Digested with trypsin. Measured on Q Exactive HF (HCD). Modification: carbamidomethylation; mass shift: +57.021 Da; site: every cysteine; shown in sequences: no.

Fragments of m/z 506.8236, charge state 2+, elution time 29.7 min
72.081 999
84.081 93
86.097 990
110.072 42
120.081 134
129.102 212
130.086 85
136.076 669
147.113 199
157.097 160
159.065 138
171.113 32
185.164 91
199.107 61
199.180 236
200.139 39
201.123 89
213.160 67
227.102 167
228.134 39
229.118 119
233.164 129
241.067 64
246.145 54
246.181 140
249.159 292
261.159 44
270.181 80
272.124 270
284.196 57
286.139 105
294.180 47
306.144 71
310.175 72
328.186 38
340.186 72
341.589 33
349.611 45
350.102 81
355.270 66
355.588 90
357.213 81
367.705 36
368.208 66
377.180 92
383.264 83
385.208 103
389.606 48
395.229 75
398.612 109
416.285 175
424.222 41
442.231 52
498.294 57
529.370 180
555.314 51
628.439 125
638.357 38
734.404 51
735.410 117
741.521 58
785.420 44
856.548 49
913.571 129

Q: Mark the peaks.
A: 72.081 (imm V); 84.081 (imm K-17); 86.097 (imm L/I); 129.102 (a2); 130.086 (y1-17); 147.113 (y1); 157.097 (b2); 171.113 (IG internal); 185.164 (LV-28 internal); 201.123 (DL-28 internal); 213.160 (LV internal); 229.118 (DL internal); 246.181 (y2); 270.181 (VIG internal); 272.124 (b3); 284.196 (IGI internal); 286.139 (GDL internal); 328.186 (DLV internal); 357.213 (a4); 383.264 (LVIG internal); 385.208 (b4); 416.285 (y4); 529.370 (y5); 628.439 (y6); 741.521 (y7); 856.548 (y8); 913.571 (y9)

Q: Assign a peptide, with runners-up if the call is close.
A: VGDLVIGIVK
Posterior probability: 99%
Lower-ranked matches: none close

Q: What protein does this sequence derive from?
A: Exosome complex component RRP40, putative (PF3D7_1307000, Q8IEP5), residues 71 to 80.